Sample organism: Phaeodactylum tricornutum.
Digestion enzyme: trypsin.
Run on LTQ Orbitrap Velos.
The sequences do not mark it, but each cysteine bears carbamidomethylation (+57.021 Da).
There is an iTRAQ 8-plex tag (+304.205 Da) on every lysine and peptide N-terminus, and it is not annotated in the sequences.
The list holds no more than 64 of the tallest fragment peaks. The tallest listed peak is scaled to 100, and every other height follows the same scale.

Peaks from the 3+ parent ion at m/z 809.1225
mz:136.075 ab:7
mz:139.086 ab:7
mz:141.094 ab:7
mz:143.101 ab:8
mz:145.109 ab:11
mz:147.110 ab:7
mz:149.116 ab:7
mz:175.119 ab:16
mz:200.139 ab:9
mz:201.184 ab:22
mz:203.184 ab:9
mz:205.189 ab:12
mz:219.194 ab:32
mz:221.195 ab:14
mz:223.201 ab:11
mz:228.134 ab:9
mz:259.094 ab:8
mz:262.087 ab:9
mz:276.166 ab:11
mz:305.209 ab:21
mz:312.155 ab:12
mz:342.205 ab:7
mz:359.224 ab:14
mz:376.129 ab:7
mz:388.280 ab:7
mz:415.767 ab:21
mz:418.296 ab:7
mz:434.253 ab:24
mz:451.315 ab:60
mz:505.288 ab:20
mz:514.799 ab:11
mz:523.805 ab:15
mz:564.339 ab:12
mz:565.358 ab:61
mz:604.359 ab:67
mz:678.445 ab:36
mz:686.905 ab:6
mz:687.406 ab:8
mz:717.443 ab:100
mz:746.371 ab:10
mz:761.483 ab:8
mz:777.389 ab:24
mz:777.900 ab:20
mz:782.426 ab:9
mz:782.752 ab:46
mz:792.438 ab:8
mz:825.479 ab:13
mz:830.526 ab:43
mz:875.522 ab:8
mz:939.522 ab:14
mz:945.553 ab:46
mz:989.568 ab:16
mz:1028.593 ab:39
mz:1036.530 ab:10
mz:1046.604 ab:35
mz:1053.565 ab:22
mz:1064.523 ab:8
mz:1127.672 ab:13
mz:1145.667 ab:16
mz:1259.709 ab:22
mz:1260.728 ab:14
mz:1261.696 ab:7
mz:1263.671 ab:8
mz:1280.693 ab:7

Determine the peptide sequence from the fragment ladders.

The precursor, m/z 809.1225 with charge state 3+, has neutral mass 2424.346 Da.

The y-ion series, read from the C-terminus, with a start of 19.018 (water plus a proton):
y1 451.315: +432.297 = K(+304.21)
y2 565.358: +114.043 = N
y3 678.445: +113.087 = L/I
y4 825.479: +147.034 = M(+15.99)
y5 939.522: +114.043 = N
y6 1053.565: +114.043 = N
y8 1280.693: +227.128 = a gap consistent with A + R, or L/I + N, or Q + V
Difference between MH+ and the last y ion: 1144.66 = a gap, left open

Start at 1.007 (a proton) and follow the b series from the N-terminus:
b1 434.253: +433.246 = E with the terminal +304.21
b2 505.288: +71.035 = A
b3 604.359: +99.071 = V
b4 717.443: +113.084 = L/I
b5 830.526: +113.083 = L/I
b6 945.553: +115.027 = D
b7 1046.604: +101.051 = T
b8 1145.667: +99.063 = V
b9 1259.709: +114.042 = N

Joining the ladders at b 1259.709 and y 1053.565: 113.09 = L/I

With a calculated mass of 2424.351 Da, EAVLIDTVNLNNM(+15.99)LNK is the matched peptide. The steps do not tell L from I, so the letters chosen there are not shown by the ladders.

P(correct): 0.99
What each peak is:
b4: 717.443
b3: 604.359
y2: 565.358
y1: 451.315
b6: 945.553
b5: 830.526
b7-H2O: 1028.593
y3: 678.445
b7: 1046.604
b1: 434.253
b9: 1259.709
y6: 1053.565
whole tag: 305.209
b2: 505.288
b8: 1145.667
y6-CH4SO: 989.568
y5: 939.522
y4: 825.479
y6-NH3: 1036.530
int(NL-CO): 200.139
int(NL): 228.134
int(NM(+15.99)): 262.087
y8-NH3: 1263.671
y5-CH4SO: 875.522
y4-CH4SO: 761.483
int(NNM(+15.99)): 376.129
y8: 1280.693